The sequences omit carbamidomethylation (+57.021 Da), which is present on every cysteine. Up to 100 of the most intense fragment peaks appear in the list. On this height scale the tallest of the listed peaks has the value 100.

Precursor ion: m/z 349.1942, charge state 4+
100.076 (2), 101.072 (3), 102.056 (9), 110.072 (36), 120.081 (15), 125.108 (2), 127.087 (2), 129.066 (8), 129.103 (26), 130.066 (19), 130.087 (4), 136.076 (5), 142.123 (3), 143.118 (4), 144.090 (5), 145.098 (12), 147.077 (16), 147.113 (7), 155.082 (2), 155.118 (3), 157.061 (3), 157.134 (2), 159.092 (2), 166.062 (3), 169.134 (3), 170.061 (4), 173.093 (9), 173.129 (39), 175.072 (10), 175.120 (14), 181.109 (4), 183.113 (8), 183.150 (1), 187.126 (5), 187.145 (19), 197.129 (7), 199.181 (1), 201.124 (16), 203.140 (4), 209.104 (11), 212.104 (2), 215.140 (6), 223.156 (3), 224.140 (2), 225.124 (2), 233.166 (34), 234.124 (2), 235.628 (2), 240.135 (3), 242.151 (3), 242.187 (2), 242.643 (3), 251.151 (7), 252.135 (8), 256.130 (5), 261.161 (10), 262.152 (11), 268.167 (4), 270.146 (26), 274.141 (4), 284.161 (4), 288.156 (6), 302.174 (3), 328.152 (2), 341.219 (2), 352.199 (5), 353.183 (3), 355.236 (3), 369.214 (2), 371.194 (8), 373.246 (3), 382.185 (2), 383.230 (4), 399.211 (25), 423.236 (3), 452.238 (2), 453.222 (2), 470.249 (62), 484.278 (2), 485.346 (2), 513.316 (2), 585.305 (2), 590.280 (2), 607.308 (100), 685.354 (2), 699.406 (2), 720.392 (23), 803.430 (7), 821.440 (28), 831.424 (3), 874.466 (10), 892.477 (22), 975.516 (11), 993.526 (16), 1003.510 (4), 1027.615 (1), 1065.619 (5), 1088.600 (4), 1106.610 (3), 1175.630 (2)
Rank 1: ISSLTATLHAHSR
Reliability: 0.99
Explained intensity: 70%; Protein: Nucleolar protein 12 (Nol12, Q8BG17); Residues: 163-175; Organism: Mus musculus; Neutral mass: 1392.748 Da
Ions assigned: immonium H at 110.072, internal TA-CO at 145.098, internal SS-CO at 147.077, internal TA-H2O at 155.082, internal SS-H2O at 157.061, internal TA at 173.093, a2 at 173.129, internal SS at 175.072, y1 at 175.120, internal HA-CO at 181.109, b2-H2O at 183.113, internal LT-CO at 187.145, internal LT-H2O at 197.129, b2 at 201.124, internal HA at 209.104, internal LT at 215.140, internal LH-CO at 223.156, y4++ at 235.628, internal LH at 251.151, internal TAT-H2O at 256.130, y2 at 262.152, b3-H2O at 270.146, internal TAT at 274.141, internal SLT-H2O at 284.161, b3 at 288.156, internal SLT at 302.174, internal TLH at 352.199, y3-NH3 at 382.185, b4-H2O at 383.230, y3 at 399.211, internal ATLH at 423.236, y4-H2O at 452.238, y4-NH3 at 453.222, y4 at 470.249, b5-H2O at 484.278, y5-NH3 at 590.280, y5 at 607.308, y6 at 720.392, y7-H2O at 803.430, y7 at 821.440, y8-H2O at 874.466, y8 at 892.477, y9-H2O at 975.516, y9 at 993.526, y10-H2O at 1088.600, y10 at 1106.610, y11-H2O at 1175.630

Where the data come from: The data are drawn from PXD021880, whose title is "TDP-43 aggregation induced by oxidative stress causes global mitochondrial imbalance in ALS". Sample species: Mus musculus. Protease: trypsin. Instrument: Q Exactive HF. Peaks come from MaxQuant's processed lists, in which most multiply charged fragments are given as 1+.